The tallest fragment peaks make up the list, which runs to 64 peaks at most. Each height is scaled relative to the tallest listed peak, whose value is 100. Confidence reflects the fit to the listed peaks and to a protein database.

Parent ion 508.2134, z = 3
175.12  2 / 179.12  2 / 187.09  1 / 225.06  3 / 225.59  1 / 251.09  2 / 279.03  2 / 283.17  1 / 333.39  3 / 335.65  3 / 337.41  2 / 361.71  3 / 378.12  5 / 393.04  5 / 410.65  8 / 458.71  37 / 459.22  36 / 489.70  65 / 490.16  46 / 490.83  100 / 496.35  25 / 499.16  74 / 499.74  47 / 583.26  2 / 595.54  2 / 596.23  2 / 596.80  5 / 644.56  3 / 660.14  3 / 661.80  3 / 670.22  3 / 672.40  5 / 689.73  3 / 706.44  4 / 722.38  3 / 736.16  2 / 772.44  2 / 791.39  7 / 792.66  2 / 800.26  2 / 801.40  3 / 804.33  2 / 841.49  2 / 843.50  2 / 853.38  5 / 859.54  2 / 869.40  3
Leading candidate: HTAADSSMNQM[Oxidation]DAK
Est. probability: 80%
Other possibilities: HTAADSSM[Oxidation]NQMDAK 5%
Taxon: Saccharomyces cerevisiae
Precursor neutral mass: 1521.618 Da
Explained peaks for the leading candidate: 333.39 -> y3 | 335.65 -> b7++ | 361.71 -> y6++ | 496.35 -> b5 | 670.22 -> b7 | 722.38 -> y6 | 801.40 -> b8 | 853.38 -> y7

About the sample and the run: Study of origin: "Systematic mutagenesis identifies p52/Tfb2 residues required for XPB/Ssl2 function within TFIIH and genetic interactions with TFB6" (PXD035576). Sample organism: Saccharomyces cerevisiae. Experimental condition: material: Rad3-protein A immunoprecipitate (TFIIH) from whole-cell extract; medium: CSM minus leucine; extract: IgG pull-down, TEV elution, trypsin digest. Digested with trypsin. These spectra were measured on Orbitrap Eclipse. Fragment tolerance: 0.5 m/z.